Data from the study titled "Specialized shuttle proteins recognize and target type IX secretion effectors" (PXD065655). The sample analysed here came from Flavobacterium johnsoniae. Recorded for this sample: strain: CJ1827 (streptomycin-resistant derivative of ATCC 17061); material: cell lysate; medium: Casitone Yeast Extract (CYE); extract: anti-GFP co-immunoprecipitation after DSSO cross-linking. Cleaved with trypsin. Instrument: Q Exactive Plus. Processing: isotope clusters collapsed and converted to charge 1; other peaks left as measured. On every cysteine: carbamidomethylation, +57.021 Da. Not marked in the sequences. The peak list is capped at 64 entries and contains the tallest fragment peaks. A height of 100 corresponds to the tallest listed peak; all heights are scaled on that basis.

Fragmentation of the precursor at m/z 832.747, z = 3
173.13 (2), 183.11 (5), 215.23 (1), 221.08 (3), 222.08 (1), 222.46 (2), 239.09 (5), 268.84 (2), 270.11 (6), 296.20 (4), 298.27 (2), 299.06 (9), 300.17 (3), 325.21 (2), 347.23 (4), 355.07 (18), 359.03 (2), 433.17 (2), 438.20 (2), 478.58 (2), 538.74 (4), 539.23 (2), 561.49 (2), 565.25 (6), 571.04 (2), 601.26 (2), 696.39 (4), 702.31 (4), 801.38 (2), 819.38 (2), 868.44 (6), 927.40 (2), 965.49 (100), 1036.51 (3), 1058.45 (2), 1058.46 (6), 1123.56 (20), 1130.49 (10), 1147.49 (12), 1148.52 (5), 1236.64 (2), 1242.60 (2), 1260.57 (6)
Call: LWSNGETSNSAIISAPGDYSVTVK
Assignment confidence: 90%
Lower-ranked matches: none
Modified residues: none
Matched intensity: 64%
Backbone bonds with an ion: 9 of 23
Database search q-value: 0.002
From protein: T9SS type B sorting domain-containing protein (Fjoh_4934, A5FA40)
Position in protein: 577-600
Organism: Flavobacterium johnsoniae
Precursor neutral mass: 2495.219 Da
Termini: one end was not made by the enzyme
Stretches of unproven order: L1-W2, S3-A11, G17-D18, Y19-V21, T22-K24
What each peak is: 270.11 is int(PGD), 300.17 is b2, 347.23 is y3, 433.17 is int(PGDY), 696.39 is y6, 868.44 is y8, 965.49 is y9, 1036.51 is y10, 1058.45 is b10-18, 1123.56 is y11, 1130.49 is b11-17, 1147.49 is b11, 1236.64 is y12, 1260.57 is b12